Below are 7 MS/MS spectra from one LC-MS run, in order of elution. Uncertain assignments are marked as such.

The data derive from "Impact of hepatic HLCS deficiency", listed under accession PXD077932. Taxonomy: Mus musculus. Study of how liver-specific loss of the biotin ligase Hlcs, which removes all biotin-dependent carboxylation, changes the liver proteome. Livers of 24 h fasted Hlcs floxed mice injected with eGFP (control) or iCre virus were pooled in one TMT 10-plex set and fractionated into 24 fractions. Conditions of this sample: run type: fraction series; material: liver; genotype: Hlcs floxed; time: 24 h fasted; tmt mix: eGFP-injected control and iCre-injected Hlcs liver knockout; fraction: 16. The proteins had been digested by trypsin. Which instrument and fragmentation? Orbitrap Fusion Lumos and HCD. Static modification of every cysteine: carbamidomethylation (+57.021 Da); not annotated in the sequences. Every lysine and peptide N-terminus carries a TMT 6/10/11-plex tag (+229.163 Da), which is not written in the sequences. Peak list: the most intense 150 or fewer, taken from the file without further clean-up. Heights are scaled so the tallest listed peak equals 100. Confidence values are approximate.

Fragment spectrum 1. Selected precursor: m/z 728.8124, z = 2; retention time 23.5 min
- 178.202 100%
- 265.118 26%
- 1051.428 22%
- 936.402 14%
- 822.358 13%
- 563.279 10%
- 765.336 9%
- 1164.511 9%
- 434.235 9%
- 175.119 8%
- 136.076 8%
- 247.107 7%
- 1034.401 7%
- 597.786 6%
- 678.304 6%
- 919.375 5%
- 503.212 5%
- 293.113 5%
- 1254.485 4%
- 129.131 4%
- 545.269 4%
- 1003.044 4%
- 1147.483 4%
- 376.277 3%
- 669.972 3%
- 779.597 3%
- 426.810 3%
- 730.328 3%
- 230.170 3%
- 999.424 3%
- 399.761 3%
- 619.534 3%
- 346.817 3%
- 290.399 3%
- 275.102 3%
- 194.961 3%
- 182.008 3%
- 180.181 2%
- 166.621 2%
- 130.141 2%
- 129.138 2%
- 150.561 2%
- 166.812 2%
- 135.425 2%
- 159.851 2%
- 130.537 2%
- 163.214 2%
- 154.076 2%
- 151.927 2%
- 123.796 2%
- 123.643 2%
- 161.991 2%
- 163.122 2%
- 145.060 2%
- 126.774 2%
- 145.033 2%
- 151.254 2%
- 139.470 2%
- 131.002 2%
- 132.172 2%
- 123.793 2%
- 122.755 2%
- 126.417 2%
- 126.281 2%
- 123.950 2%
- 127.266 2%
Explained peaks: none made
Best hit: unidentified
Measured neutral mass: 1455.610 Da

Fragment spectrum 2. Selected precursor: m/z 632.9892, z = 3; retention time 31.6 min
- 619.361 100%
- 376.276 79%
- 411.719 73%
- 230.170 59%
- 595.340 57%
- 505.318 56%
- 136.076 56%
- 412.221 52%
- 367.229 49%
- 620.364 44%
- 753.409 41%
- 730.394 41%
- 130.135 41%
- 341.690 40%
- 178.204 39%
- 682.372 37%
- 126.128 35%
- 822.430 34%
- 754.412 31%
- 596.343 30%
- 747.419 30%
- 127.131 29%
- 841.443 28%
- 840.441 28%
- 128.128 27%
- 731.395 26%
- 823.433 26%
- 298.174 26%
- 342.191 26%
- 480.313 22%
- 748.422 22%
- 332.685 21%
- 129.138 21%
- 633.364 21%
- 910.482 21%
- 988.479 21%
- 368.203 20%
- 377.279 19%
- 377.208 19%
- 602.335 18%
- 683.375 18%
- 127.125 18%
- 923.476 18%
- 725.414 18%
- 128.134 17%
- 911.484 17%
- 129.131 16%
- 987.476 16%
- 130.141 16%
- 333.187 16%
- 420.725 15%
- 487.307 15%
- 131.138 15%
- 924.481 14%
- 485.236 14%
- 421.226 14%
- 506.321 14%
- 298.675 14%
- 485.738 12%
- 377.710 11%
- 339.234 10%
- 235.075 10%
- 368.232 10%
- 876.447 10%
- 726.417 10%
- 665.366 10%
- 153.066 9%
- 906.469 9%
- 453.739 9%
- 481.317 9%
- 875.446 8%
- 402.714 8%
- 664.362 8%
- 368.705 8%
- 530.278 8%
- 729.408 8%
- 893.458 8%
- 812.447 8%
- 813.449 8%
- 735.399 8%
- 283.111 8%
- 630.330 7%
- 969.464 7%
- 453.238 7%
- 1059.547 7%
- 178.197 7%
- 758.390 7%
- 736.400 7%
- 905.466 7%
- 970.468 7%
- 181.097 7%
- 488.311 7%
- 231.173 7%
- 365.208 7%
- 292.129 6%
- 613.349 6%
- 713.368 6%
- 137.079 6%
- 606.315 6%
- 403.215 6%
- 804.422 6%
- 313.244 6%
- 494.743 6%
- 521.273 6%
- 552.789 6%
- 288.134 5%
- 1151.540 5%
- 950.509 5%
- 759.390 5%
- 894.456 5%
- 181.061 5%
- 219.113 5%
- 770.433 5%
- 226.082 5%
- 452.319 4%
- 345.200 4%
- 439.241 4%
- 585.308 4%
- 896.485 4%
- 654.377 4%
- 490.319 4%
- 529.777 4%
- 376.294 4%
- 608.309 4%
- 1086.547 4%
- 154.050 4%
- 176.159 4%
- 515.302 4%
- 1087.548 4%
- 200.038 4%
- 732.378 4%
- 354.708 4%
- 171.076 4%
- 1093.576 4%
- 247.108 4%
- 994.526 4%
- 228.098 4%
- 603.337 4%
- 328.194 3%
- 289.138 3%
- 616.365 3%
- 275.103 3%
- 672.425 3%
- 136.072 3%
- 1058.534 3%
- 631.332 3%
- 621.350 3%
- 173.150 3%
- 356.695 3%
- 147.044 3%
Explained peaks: y1 = 376.276, y2 = 505.318, y3 = 619.361, y4 = 747.419, y5 = 910.482, b1 = 367.229, b2 = 480.313, b3 = 595.340, b3++ = 298.174, b4 = 682.372, b4++ = 341.690, b5 = 753.409, b5++ = 377.208, b6 = 840.441, b6++ = 420.725, b7 = 987.476, y2-H2O = 487.307, y3-NH3 = 602.335, y4-H2O = 729.408, y4-NH3 = 730.394, y4-H2O++ = 365.208, y5-NH3 = 893.458, b4-H2O = 664.362, b4-H2O++ = 332.685, b5-H2O = 735.399, b5-H2O++ = 368.203, b6-H2O = 822.430, b6-H2O++ = 411.719, b7-CH4SO = 923.476, b7-H2O = 969.464, b7-H2O++ = 485.236, b8-CH4SO = 1086.547, a1 = 339.234, a2 = 452.319, a4 = 654.377, a5 = 725.414, a6 = 812.447, int SM(ox) = 235.075, int YQ = 292.129, imm Y = 136.076, cleaved tag = 230.170, tag reporter = 126.128, tag reporter = 127.125, tag reporter = 127.131, tag reporter = 128.128, tag reporter = 128.134, tag reporter = 129.131, tag reporter = 129.138, tag reporter = 130.135, tag reporter = 130.141, tag reporter = 131.138, imm Y isotope = 137.079, cleaved tag isotope = 231.173, b3++ isotope = 298.675, b4-H2O++ isotope = 333.187, b4++ isotope = 342.191, b1 isotope = 368.232, b5-H2O++ isotope = 368.705, y1 isotope = 377.279, b5++ isotope = 377.710, b6-H2O++ isotope = 412.221, b6++ isotope = 421.226, b2 isotope = 481.317, b7-H2O++ isotope = 485.738, y2-H2O isotope = 488.311, y2 isotope = 506.321, b3 isotope = 596.343, y3-NH3 isotope = 603.337, y3 isotope = 620.364, b4 isotope = 683.375, a5 isotope = 726.417, y4-NH3 isotope = 731.395, b5-H2O isotope = 736.400, y4 isotope = 748.422, b5 isotope = 754.412, a6 isotope = 813.449, b6-H2O isotope = 823.433, b6 isotope = 841.443, y5-NH3 isotope = 894.456, y5 isotope = 911.484, b7-CH4SO isotope = 924.481, b7-H2O isotope = 970.468, b8-CH4SO isotope = 1087.548
Best hit: HIDSASM(ox)YQNEK, probability 99%
Modifications: oxidation on M7 | Precursor mass error: +0.2 ppm | From protein: Estradiol 17 beta-dehydrogenase 5 (Akr1c6, P70694) | Measured neutral mass: 1895.946 Da

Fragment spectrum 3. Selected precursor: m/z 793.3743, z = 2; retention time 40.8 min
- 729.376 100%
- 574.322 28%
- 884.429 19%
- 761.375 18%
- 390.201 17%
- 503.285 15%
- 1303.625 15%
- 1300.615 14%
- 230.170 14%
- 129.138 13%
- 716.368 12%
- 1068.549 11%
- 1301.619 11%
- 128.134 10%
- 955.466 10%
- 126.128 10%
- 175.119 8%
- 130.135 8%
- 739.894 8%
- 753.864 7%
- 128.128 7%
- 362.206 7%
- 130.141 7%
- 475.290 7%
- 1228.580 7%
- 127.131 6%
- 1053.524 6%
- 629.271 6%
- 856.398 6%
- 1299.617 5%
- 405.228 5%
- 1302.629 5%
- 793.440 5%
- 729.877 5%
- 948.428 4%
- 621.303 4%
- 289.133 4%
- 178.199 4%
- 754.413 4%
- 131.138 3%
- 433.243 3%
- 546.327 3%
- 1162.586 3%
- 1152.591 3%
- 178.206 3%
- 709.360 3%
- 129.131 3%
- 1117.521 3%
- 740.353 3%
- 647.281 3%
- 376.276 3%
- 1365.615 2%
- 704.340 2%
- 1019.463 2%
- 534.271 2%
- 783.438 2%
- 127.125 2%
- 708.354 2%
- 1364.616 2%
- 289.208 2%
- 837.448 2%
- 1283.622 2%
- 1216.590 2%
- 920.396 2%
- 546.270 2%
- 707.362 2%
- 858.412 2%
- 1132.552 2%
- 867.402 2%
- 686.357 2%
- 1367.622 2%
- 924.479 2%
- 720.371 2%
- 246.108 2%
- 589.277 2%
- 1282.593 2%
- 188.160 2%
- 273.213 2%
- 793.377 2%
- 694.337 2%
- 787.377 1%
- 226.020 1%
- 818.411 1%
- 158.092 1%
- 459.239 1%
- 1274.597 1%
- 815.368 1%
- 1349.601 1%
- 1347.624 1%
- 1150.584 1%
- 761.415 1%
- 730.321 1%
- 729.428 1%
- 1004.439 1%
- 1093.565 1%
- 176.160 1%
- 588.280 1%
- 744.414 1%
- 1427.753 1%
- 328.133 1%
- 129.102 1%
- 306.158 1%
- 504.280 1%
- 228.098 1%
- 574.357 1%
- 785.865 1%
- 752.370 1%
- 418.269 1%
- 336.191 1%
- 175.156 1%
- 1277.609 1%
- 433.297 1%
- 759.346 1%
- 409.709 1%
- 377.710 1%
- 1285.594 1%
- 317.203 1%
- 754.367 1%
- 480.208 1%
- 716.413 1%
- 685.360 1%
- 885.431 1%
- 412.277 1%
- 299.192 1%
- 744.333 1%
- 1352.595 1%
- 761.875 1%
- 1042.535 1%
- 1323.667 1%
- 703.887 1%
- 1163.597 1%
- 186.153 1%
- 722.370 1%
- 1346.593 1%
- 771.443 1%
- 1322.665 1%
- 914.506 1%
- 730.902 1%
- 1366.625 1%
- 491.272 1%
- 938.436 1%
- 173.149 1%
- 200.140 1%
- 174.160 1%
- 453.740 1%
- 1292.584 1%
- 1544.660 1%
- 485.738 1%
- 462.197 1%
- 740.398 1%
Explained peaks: y1 = 175.119, y2 = 306.158, y3 = 405.228, y4 = 534.271, y5 = 621.303, b1 = 390.201, b2 = 503.285, b3 = 574.322, b5 = 818.411, y1-NH3 = 158.092, y2-NH3 = 289.133, y6-CH4SO = 704.340, y8-CH4SO = 948.428, y9-CH4SO = 1019.463, y10-CH4SO = 1132.552, b5-CH4SO = 754.413, b8-CH4SO = 1117.521, b9-CH4SO = 1216.590, b10-CH4SO = 1347.624, a1 = 362.206, a2 = 475.290, a3 = 546.327, parent-CH4SO++ = 761.375, parent++ = 793.377, cleaved tag = 230.170, tag reporter = 126.128, tag reporter = 127.125, tag reporter = 127.131, tag reporter = 128.128, tag reporter = 128.134, tag reporter = 129.131, tag reporter = 129.138, tag reporter = 130.135, tag reporter = 130.141, tag reporter = 131.138, parent-CH4SO++ isotope = 761.875
Best hit: CLAPM(ox)M(ox)SEVMR, probability 99%
Modifications: oxidation on M5 and oxidation on M6 | Precursor mass error: +0.3 ppm | From protein: Trifunctional enzyme subunit alpha, mitochondrial (Hadha, Q8BMS1) | Measured neutral mass: 1584.734 Da

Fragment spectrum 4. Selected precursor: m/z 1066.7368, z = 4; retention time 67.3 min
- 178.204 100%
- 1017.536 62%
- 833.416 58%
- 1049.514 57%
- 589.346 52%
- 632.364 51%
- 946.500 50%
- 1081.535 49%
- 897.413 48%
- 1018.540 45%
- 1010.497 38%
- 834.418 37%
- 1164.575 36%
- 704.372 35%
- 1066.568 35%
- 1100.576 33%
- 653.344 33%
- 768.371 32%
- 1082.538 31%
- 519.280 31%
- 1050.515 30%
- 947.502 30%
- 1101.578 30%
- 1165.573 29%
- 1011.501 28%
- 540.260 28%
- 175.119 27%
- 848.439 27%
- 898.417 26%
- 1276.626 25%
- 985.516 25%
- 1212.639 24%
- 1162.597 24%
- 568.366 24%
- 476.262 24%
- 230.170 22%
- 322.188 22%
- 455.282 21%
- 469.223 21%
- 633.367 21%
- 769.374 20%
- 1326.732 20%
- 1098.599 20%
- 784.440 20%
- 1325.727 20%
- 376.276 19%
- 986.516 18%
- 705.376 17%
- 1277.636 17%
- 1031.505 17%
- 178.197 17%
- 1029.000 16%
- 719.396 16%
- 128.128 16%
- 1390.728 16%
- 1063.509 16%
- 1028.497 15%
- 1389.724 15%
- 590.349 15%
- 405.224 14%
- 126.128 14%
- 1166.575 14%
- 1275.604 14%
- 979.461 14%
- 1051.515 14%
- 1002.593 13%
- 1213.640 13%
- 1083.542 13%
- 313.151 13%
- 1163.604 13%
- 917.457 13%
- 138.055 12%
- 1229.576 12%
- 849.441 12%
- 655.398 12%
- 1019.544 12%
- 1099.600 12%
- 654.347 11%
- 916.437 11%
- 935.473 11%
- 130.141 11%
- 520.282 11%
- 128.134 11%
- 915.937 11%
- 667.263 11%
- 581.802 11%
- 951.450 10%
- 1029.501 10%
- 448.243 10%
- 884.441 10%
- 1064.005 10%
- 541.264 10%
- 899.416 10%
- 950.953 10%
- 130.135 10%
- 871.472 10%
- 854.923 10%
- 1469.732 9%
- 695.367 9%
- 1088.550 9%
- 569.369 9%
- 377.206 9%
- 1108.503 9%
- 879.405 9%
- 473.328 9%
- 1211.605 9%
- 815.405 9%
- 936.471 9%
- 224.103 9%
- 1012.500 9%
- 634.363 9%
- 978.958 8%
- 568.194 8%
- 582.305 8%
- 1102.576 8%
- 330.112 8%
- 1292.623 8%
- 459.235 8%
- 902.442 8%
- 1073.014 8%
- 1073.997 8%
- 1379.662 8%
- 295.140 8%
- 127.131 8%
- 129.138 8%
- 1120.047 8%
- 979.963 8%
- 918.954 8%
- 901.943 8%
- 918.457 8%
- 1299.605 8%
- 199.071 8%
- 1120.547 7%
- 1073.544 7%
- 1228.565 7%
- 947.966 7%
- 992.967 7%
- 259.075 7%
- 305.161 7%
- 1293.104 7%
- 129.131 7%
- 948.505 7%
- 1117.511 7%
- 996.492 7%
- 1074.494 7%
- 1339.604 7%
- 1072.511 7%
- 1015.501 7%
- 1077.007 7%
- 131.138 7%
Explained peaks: none made
Best hit: none found
Measured neutral mass: 4262.918 Da

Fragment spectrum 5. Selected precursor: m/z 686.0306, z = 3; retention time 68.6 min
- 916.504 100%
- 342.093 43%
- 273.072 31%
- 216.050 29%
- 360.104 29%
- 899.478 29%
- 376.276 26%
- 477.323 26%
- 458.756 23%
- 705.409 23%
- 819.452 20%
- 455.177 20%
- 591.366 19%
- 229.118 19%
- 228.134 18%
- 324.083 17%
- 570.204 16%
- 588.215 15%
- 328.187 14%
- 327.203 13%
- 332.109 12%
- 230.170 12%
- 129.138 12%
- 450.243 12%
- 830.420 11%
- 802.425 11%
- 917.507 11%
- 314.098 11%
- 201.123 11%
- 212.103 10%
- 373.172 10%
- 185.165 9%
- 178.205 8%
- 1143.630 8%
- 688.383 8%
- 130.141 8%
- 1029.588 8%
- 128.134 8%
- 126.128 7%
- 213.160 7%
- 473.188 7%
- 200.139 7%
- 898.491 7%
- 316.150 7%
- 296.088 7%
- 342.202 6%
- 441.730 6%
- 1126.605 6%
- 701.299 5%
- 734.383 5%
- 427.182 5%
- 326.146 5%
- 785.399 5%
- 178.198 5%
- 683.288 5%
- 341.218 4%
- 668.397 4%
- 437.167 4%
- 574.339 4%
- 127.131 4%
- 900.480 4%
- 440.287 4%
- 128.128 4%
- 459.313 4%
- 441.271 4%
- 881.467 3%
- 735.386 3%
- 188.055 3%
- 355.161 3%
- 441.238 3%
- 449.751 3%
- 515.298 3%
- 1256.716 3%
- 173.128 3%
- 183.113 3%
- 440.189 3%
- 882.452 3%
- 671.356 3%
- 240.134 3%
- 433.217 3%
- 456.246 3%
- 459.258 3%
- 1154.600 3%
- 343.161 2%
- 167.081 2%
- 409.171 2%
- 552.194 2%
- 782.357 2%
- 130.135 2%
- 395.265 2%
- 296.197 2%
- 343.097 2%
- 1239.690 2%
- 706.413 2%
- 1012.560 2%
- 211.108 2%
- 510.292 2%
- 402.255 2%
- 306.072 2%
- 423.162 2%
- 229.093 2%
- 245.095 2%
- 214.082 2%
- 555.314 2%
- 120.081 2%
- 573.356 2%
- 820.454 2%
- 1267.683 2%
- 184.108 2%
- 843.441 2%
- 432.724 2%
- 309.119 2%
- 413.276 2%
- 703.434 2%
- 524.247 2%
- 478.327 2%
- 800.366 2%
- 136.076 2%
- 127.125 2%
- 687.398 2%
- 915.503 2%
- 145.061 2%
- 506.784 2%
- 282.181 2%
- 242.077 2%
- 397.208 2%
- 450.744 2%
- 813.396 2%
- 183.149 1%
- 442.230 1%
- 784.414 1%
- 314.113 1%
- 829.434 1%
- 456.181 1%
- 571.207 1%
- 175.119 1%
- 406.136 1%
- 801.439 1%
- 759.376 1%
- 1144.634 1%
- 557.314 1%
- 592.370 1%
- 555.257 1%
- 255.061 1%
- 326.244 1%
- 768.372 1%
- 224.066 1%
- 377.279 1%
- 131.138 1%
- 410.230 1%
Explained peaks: none made
Best hit: no peptide assigned
Measured neutral mass: 2055.070 Da

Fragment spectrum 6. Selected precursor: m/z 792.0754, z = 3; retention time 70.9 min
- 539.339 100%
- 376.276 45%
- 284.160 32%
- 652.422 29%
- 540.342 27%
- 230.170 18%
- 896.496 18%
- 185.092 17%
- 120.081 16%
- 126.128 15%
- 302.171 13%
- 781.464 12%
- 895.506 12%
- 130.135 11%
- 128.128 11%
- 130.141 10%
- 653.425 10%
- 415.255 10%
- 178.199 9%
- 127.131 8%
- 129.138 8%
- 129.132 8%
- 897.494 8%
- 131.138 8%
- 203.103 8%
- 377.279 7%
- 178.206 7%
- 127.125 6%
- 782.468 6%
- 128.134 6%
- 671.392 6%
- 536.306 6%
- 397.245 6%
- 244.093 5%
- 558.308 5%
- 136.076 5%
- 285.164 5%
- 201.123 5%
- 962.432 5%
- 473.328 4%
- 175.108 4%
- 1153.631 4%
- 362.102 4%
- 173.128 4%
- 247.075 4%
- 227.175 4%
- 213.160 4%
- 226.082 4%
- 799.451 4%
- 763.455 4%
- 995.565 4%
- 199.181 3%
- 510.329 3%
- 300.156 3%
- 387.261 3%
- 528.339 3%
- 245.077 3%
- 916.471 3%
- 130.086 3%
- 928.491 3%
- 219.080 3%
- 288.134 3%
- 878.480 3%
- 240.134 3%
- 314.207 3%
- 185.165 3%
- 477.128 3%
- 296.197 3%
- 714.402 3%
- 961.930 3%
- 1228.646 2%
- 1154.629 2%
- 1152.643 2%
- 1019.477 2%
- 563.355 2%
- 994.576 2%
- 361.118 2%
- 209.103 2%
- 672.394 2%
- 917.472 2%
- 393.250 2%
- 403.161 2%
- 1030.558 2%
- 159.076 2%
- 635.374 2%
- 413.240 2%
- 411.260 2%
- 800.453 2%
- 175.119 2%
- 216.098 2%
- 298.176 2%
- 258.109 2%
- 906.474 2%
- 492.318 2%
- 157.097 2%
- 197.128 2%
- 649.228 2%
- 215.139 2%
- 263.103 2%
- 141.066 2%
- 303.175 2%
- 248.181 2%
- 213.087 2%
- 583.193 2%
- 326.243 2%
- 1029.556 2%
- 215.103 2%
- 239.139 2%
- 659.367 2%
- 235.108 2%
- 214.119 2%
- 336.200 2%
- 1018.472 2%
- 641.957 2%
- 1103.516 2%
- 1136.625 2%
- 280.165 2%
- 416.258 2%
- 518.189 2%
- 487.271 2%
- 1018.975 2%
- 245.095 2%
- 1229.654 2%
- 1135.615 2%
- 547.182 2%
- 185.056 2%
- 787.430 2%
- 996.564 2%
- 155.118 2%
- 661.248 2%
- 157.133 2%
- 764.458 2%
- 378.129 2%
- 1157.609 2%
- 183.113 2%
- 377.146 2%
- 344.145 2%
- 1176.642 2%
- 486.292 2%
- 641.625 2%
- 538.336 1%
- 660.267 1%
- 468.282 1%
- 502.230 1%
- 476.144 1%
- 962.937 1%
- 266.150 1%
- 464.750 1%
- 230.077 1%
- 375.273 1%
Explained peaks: y1 = 175.119, y5 = 659.367, y6 = 787.430, y7 = 916.471, y8 = 1029.556, y9 = 1157.609, y10 = 1228.646, b2 = 487.271, b3 = 558.308, b4 = 671.392, b5 = 799.451, b6 = 928.491, cleaved tag = 230.170, tag reporter = 126.128, tag reporter = 127.125, tag reporter = 127.131, tag reporter = 128.128, tag reporter = 128.134, tag reporter = 129.132, tag reporter = 129.138, tag reporter = 130.135, tag reporter = 130.141, tag reporter = 131.138, b4 isotope = 672.394, b5 isotope = 800.453, y7 isotope = 917.472, y8 isotope = 1030.558, y10 isotope = 1229.654
Best hit: EQALQEAM(ox)AQLEQLELER, probability 90%
Modifications: oxidation on M8 | Precursor mass error: -0.2 ppm | From protein: Switch-associated protein 70 (Swap70, Q6A028) | Measured neutral mass: 2373.204 Da

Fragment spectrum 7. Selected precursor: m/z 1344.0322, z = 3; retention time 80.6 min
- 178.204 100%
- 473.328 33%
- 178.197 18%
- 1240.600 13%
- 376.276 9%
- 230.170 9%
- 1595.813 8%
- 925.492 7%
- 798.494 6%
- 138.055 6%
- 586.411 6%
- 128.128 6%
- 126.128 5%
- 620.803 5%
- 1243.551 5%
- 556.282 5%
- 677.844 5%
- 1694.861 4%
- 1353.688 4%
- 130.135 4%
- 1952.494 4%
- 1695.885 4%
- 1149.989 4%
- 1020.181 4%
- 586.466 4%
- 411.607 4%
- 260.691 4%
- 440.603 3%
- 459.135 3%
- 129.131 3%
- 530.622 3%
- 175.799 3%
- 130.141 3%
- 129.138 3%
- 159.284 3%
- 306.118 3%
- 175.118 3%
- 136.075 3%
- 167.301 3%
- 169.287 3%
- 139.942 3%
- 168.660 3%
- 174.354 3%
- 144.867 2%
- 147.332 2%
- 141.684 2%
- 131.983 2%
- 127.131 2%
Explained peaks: y1 = 376.276, y2 = 473.328, y3 = 586.411, y5 = 798.494, b9 = 925.492, b12 = 1240.600, b13 = 1353.688, b15 = 1595.813, b16 = 1694.861, cleaved tag = 230.170, tag reporter = 126.128, tag reporter = 127.131, tag reporter = 128.128, tag reporter = 129.131, tag reporter = 129.138, tag reporter = 130.135, tag reporter = 130.141
Best hit: GGPGGGLAEEGELIEVIHLNLDDAQAFADNPDIPK, probability 90%
Modifications: only the fixed ones | Precursor mass error: +0.3 ppm | From protein: Uridine diphosphate glucose pyrophosphatase NUDT14 (Nudt14, Q9D142) | Measured neutral mass: 4029.075 Da